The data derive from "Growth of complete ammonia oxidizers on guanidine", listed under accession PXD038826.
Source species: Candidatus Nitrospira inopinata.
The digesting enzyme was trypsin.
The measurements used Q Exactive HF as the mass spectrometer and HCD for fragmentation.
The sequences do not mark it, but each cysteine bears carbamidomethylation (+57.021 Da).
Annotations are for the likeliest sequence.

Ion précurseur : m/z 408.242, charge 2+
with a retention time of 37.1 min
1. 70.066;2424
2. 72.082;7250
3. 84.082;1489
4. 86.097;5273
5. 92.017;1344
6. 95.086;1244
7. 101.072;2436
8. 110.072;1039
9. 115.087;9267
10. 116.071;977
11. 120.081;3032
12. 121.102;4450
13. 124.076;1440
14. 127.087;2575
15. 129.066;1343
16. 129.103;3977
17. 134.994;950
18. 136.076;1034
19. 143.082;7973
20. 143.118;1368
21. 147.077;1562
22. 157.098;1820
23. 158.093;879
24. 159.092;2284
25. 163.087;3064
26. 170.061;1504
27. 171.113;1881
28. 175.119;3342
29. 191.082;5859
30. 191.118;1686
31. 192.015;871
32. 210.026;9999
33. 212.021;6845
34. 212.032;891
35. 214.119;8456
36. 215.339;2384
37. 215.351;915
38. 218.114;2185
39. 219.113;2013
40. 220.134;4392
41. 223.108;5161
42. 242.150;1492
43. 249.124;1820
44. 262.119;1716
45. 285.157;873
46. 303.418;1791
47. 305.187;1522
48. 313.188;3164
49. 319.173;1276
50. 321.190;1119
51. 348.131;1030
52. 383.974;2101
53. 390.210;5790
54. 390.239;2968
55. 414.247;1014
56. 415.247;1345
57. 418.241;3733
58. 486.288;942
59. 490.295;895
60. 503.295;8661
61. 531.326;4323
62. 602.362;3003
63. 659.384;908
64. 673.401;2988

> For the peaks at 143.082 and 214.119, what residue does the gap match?
The gap comes to 71.037. The residue that fits is alanine (A), residue mass 71.037.

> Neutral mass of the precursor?
Taking the proton mass 1.00728 off the m/z and then multiplying by 2 gives 814.469 Da.

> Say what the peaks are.
- y1, 175.119
- y3, 319.173
- y4, 390.210
- y5, 503.295
- y6, 602.362
- y7, 673.401
- b1, 143.082
- b2, 214.119
- b3, 313.188
- y1-NH3, 158.093
- a1, 115.087
- immonium V, 72.082
- immonium L/I, 86.097

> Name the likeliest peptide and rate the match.
1. [Carbamyl]-VAVLASGR, 90%

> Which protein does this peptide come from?
Phosphoribosylglycinamide formyltransferase (purN, A0A0S4KT45), residues 11 to 18.

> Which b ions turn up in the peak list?
b1, b2 and b3.